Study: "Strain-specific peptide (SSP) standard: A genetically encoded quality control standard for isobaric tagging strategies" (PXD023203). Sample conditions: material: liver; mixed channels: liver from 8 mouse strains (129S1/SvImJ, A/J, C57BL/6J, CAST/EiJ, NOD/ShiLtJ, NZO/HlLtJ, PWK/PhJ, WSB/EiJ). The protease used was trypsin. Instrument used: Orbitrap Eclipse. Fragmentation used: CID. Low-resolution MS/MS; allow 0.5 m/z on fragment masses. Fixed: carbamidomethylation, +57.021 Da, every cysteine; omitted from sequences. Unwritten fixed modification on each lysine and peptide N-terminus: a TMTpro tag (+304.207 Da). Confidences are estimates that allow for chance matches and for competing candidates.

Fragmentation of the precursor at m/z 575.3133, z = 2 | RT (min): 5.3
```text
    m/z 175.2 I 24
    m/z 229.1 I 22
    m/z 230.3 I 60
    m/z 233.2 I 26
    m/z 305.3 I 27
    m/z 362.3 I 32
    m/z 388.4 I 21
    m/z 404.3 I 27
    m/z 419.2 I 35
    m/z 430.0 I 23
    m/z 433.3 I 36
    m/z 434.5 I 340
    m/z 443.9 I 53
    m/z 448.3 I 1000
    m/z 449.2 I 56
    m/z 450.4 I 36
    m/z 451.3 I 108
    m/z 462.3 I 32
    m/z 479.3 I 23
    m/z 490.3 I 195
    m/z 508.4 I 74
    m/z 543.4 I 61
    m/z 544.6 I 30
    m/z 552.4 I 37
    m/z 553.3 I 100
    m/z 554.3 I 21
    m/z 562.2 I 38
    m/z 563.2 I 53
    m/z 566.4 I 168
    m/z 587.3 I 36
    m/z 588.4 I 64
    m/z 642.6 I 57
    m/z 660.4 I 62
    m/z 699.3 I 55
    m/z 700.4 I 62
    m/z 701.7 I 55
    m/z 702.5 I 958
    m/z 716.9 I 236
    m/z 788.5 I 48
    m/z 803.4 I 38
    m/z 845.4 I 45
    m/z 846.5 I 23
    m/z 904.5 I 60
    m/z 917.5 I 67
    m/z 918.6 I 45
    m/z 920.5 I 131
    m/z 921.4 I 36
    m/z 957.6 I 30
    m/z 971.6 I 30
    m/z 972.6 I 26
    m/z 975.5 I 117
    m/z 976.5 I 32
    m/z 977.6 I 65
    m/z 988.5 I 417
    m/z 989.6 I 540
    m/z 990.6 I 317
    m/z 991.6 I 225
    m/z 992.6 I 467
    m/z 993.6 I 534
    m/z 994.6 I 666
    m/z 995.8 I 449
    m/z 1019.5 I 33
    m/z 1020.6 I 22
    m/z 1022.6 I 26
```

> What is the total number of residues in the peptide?
Its length is 9 residues.

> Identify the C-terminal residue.
Arginine, symbol R.

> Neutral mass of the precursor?
Result 1148.612 Da; calc: (m/z − 1.00728) × 2.

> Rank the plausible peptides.
GGAPDTTAR
Confidence: confident, 99%
Other contenders: none

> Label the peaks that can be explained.
m/z 175.2: y1+ +R
m/z 448.3: y4+ +TTA
m/z 563.2: y5+ +D
m/z 660.4: y6+ +P
m/z 788.5: y8+ +GA
m/z 362.3: b1+ +G
m/z 490.3: b3+ +GA
m/z 587.3: b4+ +P
m/z 702.5: b5+ +D
m/z 803.4: b6+ +T
m/z 904.5: b7+ +T
m/z 975.5: b8+ +A
m/z 229.1: y2-NH3+
m/z 957.6: b8-H2O+
m/z 462.3: a3+
m/z 566.4: precursor-H2O++
m/z 449.2: y4+ iso1
m/z 976.5: b8+ iso1